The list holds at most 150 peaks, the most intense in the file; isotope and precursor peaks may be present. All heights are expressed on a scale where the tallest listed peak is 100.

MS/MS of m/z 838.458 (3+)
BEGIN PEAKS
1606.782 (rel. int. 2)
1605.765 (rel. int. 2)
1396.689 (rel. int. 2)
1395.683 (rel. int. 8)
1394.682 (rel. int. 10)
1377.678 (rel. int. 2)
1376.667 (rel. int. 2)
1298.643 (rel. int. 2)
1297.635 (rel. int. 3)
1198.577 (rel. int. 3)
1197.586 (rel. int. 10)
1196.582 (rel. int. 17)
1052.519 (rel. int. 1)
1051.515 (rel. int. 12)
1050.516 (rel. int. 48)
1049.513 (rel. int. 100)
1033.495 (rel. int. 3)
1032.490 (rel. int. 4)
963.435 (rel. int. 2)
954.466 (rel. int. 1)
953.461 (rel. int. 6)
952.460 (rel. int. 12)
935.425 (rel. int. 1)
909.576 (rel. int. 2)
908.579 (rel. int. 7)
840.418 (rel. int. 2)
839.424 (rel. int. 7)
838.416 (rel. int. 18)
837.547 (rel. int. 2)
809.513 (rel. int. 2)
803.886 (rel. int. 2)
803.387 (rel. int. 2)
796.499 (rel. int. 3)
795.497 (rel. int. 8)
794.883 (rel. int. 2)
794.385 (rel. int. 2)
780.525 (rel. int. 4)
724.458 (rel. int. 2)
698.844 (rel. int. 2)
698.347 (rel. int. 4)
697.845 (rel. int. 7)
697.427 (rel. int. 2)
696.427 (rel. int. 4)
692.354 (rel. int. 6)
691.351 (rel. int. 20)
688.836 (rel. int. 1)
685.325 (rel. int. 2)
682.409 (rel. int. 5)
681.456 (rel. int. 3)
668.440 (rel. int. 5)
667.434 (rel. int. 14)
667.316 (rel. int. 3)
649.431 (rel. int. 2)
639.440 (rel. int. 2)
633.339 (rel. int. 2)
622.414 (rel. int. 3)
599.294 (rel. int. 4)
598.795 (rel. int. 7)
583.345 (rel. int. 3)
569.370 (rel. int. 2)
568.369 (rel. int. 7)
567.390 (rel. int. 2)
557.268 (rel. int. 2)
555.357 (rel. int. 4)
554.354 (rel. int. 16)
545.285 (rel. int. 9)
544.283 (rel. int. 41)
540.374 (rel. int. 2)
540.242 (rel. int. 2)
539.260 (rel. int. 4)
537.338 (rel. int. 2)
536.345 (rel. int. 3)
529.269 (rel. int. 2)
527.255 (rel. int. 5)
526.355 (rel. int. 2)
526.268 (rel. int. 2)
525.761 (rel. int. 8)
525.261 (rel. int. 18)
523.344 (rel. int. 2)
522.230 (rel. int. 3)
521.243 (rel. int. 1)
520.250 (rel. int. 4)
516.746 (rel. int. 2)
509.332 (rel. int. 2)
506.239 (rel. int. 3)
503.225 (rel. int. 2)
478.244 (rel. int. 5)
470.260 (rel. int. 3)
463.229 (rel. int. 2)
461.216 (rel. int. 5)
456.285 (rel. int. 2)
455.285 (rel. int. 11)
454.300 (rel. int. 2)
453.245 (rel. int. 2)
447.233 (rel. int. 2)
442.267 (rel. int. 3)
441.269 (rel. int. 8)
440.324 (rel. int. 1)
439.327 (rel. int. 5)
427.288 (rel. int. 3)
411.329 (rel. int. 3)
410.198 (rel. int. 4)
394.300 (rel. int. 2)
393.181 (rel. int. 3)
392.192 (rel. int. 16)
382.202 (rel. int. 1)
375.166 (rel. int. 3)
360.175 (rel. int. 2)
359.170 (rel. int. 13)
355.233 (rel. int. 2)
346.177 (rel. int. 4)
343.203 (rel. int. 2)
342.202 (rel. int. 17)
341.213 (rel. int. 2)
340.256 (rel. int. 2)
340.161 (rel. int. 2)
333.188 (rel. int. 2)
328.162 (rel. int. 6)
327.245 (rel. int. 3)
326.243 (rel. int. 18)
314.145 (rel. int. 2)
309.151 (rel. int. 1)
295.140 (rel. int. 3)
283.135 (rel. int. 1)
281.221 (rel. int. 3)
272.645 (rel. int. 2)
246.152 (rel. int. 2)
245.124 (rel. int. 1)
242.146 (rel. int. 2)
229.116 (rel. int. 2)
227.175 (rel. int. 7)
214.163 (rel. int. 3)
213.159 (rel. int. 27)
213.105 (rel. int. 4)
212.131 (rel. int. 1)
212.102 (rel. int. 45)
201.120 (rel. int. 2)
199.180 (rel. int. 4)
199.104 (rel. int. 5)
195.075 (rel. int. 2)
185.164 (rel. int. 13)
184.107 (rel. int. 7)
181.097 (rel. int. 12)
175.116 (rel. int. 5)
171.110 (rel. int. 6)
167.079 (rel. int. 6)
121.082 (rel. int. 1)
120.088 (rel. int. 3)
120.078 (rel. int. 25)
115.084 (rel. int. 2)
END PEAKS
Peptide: LVLLDLIGAPNPTFPNFFPNSAR
How sure: confident
Could also be: none found
Formula: C119H181N29O31
Calculated monoisotopic mass: 2512.3478 Da
Cleavages seen: 17 of 22
Source protein: Glutaminyl-peptide cyclotransferase (QPCT, Q16769)
Organism: Homo sapiens
Peak assignments:
- 175.116: y1
- 333.188: y3
- 447.233: y4
- 544.283: y5
- 272.645: y5(2+)
- 691.351: y6
- 346.177: y6(2+)
- 952.460: y8
- 1049.513: y9
- 525.261: y9(2+)
- 1196.582: y10
- 598.795: y10(2+)
- 1297.635: y11
- 1394.682: y12
- 697.845: y12(2+)
- 1605.765: y14
- 803.387: y14(2+)
- 213.159: b2
- 326.243: b3
- 439.327: b4
- 554.354: b5
- 667.434: b6
- 780.525: b7
- 908.579: b9
- 527.255: y5-NH3
- 1032.490: y9-NH3
- 516.746: y9-NH3(2+)
- 1376.667: y12-H2O
- 688.836: y12-H2O(2+)
- 794.385: y14-H2O(2+)
- 536.345: b5-H2O
- 649.431: b6-H2O
- 185.164: a2
- 411.329: a4
- 526.355: a5
- 639.440: a6
- 184.107: internal-PN-CO
- 199.180: internal-LL-CO
- 212.102: internal-PN
- 227.175: internal-LL
- 229.116: internal-LD
- 340.161: internal-GAPN
- 342.202: internal-LLD
- 355.233: internal-LIGA
- 359.170: internal-FPN
- 441.269: internal-VLLD
- 455.285: internal-LLDL
- 506.239: internal-FPNF
- 557.268: internal-PNPTF
- 120.078: immonium F
- 121.082: immonium F M+1
- 213.105: internal-PN M+1
- 214.163: b2 M+1
- 327.245: b3 M+1
- 343.203: internal-LLD M+1
- 360.175: internal-FPN M+1
- 456.285: internal-LLDL M+1
- 525.761: y9(2+) M+1
- 526.268: y9(2+) M+2
- 545.285: y5 M+1
- 555.357: b5 M+1
- 599.294: y10(2+) M+1
- 668.440: b6 M+1
- 692.354: y6 M+1
- 698.347: y12(2+) M+1
- 698.844: y12(2+) M+2
- 794.883: y14-H2O(2+) M+1
- 803.886: y14(2+) M+1
- 909.576: b9 M+1
- 953.461: y8 M+1
- 954.466: y8 M+2
- 1033.495: y9-NH3 M+1
- 1050.516: y9 M+1
- 1051.515: y9 M+2
- 1052.519: y9 M+3
- 1197.586: y10 M+1
- 1298.643: y11 M+1
- 1377.678: y12-H2O M+1
- 1395.683: y12 M+1
- 1396.689: y12 M+2
- 1606.782: y14 M+1

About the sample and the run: Sample: Homo sapiens. Recorded for this sample: material: urine; clinical group: healthy; extract: protein fraction (ultrafiltration retentate, digested); fraction: fraction 3-5; method: LC-MS/MS, Q Exactive. MS/MS fragmentation: HCD.